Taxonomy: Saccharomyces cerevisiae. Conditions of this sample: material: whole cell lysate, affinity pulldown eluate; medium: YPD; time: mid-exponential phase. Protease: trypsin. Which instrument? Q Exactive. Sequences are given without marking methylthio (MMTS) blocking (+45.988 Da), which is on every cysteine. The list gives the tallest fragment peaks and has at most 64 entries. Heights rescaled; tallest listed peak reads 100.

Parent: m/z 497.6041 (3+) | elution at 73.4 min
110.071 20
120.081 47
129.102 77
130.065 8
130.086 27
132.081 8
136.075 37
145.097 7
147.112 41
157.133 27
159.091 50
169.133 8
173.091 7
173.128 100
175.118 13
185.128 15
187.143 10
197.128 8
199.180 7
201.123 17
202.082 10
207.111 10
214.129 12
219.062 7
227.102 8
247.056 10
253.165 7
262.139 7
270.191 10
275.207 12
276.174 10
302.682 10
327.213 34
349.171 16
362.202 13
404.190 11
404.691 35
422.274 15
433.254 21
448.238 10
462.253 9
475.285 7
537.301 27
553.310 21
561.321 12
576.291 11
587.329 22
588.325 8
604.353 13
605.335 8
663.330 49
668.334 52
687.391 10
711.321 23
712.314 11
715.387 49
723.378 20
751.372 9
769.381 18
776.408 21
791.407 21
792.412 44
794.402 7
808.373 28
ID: IRYPGQISNLSDK
Conf.: high, 99%
Modified residues: none
Calculated monoisotopic mass: 1489.7889 Da
Matched intensity: 32%
Bond coverage: 10 of 12
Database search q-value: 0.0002
Source protein: Uncharacterized membrane protein YGL140C (YGL140C, P53120)
Position in protein: 958-970
Measured neutral mass: 1489.790 Da
Stretches of unproven order: I1-R2, P4-G5
Peak annotations:
110.071 20 n/a
120.081 47 n/a
129.102 77 y1-H2O
130.065 8 n/a
130.086 27 y1-NH3
132.081 8 n/a
136.075 37 imm(Y)
145.097 7 n/a
147.112 41 y1
157.133 27 n/a
159.091 50 n/a
169.133 8 n/a
173.091 7 n/a
173.128 100 n/a
175.118 13 n/a
185.128 15 n/a
187.143 10 n/a
197.128 8 n/a
199.180 7 n/a
201.123 17 n/a
202.082 10 n/a
207.111 10 n/a
214.129 12 n/a
219.062 7 n/a
227.102 8 n/a
247.056 10 n/a
253.165 7 b2-NH3
262.139 7 y2
270.191 10 b2
275.207 12 n/a
276.174 10 n/a
302.682 10 n/a
327.213 34 n/a
349.171 16 y3
362.202 13 n/a
404.190 11 n/a
404.691 35 n/a
422.274 15 n/a
433.254 21 b3
448.238 10 n/a
462.253 9 y4
475.285 7 n/a
537.301 27 n/a
553.310 21 n/a
561.321 12 n/a
576.291 11 y5
587.329 22 b5
588.325 8 n/a
604.353 13 n/a
605.335 8 n/a
663.330 49 y6
668.334 52 n/a
687.391 10 a6
711.321 23 n/a
712.314 11 n/a
715.387 49 b6
723.378 20 n/a
751.372 9 n/a
769.381 18 n/a
776.408 21 y7
791.407 21 n/a
792.412 44 n/a
794.402 7 n/a
808.373 28 n/a
Looks chimeric with: GRIPEDTWDFKK [z=3] - 214.13 -> b2, 275.21 -> y2, 327.21 -> b3, 422.27 -> y3, 537.30 -> y4, 553.31 -> b5, 668.33 -> b6, 723.38 -> y5, 769.38 -> b7